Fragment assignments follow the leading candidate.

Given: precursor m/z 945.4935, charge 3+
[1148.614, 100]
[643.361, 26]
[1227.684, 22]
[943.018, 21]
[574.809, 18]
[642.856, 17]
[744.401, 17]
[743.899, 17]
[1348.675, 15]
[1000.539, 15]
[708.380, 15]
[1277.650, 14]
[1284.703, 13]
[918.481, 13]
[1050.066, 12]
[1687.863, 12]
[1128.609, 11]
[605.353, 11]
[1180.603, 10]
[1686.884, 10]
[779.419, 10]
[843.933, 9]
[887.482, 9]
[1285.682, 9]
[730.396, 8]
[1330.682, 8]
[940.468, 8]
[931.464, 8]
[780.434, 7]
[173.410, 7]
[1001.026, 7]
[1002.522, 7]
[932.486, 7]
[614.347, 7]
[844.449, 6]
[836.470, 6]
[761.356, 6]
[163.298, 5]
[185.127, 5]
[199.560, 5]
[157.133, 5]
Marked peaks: y(7) 836.470, y(11) 1148.614, y(11)++ 574.809, y(12) 1277.650, y(13) 1348.675, b(10) 918.481, b(12) 1128.609, b(13) 1227.684, b(13)++ 614.347, b(14) 1284.703, b(14)++ 642.856, b(15)++ 708.380, b(16)++ 743.899, b(17)++ 779.419, b(18) 1686.884, b(18)++ 843.933, y(13)-H2O 1330.682, b(21)-H2O++ 940.468, b(14)++ 13C 643.361, b(16)++ 13C 744.401
First choice: GLSGAHPLNAPIVGMAAEPGGTGYWLVAK, probability 90%
Mods: none
Theoretical neutral mass: 2833.4585 Da
Share of listed intensity explained: 66%
Bonds covered: 9 of 28
Source protein: SCP domain-containing protein (FEAC_26540, A0A0D8FR53)
Taxon: Ferrimicrobium acidiphilum
Cleavage: one end was not made by the enzyme
Residues the ladder does not order: G1-A10, P11-I12, P19-T22, G23-K29

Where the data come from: Biological source: Ferrimicrobium acidiphilum DSM 19497. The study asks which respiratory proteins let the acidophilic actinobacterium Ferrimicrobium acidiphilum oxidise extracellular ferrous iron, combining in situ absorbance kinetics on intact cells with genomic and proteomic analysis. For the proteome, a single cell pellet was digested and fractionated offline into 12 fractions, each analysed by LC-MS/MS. Sample conditions: strain: DSM 19497; material: cells. Protease for the digest: trypsin. Fragment spectra were generated by HCD and measured on Orbitrap Fusion.